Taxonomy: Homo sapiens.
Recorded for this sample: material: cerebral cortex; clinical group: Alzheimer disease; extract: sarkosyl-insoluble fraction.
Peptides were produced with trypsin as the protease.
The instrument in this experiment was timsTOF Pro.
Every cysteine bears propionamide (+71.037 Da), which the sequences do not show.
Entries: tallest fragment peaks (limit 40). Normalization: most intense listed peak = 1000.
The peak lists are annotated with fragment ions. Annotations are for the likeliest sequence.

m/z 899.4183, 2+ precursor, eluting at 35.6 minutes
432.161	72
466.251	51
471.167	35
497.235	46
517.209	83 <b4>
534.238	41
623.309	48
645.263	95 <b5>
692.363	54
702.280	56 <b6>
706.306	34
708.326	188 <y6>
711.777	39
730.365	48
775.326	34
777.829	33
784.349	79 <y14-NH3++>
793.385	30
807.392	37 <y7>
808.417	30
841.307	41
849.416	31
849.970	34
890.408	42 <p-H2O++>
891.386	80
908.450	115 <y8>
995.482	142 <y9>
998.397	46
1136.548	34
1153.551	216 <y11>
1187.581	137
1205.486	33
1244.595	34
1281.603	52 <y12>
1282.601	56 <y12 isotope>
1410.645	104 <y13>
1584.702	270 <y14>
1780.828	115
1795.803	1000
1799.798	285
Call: NVCEQGTSTVDQNFGK
Confidence: 99%
PTMs: only the fixed ones | Formula: C73H116N22O29S | Calculated mass: 1796.7999 Da | Share of listed intensity explained: 38% | Cleavages seen: 9 of 15 | Species: Homo sapiens | Observed mass: 1796.822 Da